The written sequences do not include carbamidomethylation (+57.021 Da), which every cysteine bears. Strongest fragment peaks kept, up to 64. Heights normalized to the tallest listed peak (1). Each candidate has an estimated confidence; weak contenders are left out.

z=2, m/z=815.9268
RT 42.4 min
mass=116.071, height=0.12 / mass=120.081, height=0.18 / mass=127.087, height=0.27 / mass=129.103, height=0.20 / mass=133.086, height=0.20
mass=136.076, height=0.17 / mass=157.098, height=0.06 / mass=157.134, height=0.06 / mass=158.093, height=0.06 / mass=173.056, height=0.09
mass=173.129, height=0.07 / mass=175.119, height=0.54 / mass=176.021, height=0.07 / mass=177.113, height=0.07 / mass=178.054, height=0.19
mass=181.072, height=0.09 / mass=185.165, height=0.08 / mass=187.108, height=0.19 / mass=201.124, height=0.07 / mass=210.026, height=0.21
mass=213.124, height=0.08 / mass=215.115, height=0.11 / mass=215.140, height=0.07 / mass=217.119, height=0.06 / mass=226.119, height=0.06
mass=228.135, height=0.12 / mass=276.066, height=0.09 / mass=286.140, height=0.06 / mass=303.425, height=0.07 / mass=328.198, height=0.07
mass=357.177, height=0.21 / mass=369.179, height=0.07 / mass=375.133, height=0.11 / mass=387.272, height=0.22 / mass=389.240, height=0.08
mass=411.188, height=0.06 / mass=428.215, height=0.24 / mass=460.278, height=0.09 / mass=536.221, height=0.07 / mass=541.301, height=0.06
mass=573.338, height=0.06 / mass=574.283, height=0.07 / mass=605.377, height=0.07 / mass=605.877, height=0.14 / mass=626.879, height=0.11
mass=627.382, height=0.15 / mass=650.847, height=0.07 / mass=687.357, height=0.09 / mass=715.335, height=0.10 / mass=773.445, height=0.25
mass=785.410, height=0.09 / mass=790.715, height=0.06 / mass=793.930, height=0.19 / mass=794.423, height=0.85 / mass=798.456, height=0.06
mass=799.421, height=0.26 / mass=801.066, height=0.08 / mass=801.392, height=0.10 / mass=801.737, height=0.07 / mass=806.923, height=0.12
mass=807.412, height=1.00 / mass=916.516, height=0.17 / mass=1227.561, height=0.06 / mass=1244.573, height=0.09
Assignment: [Carbamyl]-LRESADLTEADVIR
Confidence: 0.35
Runners-up: something unlisted [0.65]
Precursor neutral mass: 1629.839 Da
Peak labels:
129.103 a1
157.098 b1
158.093 y1-NH3
175.119 y1
286.140 int. ADV
387.272 y3
573.338 y5
715.335 b6
785.410 y7-H2O
806.923 precursor-H2O++
807.412 precursor-NH3++
916.516 y8
1227.561 b11-NH3
1244.573 b11

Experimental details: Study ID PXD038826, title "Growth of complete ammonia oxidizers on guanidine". This sample is of Candidatus Nitrospira inopinata origin. Proteolytic enzyme: trypsin. Mass spectrometer: Q Exactive HF. Fragmentation method: HCD.